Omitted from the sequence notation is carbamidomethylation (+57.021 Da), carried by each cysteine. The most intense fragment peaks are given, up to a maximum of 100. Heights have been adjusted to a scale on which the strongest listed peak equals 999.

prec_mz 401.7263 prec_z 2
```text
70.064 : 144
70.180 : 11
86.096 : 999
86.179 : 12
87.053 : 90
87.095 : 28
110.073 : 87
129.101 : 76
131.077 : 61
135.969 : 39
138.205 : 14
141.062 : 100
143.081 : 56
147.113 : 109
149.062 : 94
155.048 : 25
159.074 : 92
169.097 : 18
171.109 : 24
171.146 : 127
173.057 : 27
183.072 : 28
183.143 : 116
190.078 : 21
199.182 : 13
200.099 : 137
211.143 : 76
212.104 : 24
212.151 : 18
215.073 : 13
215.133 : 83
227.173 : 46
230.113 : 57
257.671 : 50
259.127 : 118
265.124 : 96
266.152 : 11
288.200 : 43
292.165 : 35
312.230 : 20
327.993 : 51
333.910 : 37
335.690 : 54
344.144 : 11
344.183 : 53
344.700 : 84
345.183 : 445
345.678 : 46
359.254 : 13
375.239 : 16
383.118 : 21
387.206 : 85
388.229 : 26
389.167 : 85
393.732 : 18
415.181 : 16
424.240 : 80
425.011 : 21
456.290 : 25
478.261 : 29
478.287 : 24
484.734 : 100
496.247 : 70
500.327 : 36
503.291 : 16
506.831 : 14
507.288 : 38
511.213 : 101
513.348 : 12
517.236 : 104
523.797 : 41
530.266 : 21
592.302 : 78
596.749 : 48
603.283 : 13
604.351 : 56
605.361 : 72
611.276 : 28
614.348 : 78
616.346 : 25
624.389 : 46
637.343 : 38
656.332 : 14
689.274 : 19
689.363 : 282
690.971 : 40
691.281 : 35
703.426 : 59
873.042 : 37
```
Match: IPNPAYK (80%)
Neutral mass: 801.438 Da
Matched peaks:
| m/z | ion |
|---|---|
| 86.096 | imm L/I |
| 345.183 | y6++ |
| 689.363 | y6 |
| 70.064 | imm P |
| 147.113 | y1 |
| 592.302 | y5 |
| 211.143 | b2 |
| 129.101 | y1-H2O |
| 292.165 | y2-H2O |
| 478.261 | y4 |
| 656.332 | b6 |

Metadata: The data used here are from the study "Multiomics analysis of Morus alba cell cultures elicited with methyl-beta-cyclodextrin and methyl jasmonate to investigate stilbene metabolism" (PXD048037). Sample from Morus alba. Experimental condition: material: suspension culture cells; extract: total protein, phenol extraction, tryptic digest; treatment: control (unelicited); time: 72 h. Proteolysis was carried out with trypsin. MS instrument: 6550 iFunnel Q-TOF LC/MS | fragmentation: CID.